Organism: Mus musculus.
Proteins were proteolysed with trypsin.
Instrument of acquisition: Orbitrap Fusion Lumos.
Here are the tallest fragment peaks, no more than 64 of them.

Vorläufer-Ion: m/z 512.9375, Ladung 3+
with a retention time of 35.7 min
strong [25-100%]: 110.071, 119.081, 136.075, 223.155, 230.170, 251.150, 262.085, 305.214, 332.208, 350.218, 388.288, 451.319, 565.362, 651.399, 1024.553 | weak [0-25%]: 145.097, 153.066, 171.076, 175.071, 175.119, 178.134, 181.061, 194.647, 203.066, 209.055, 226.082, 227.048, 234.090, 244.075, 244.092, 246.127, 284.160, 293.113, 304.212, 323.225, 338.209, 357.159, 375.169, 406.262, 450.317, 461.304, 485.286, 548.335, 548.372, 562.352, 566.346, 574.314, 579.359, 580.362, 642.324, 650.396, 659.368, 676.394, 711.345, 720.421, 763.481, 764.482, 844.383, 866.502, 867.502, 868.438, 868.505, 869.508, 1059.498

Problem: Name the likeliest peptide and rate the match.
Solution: HLVYESDQNK[+304.2071] (confidence 0.99)

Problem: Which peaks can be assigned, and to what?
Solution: Imm-H (110.071) | Imm-Y (136.075) | int. SD-CO (175.071) | int. SD (203.066) | a2+ (223.155) | int. DQ (244.092) | b2+ (251.150) | int. YE (293.113) | tag ion (305.214) | b3-H2O+ (332.208) | b3+ (350.218) | y1+ (451.319) | y2-NH3+ (548.335) | y2+ (565.362) | b5+ (642.324) | y3-NH3+ (676.394) | b6-H2O+ (711.345) | b7+ (844.383)

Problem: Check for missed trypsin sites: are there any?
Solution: It has none.

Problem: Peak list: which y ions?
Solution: y1 and y2.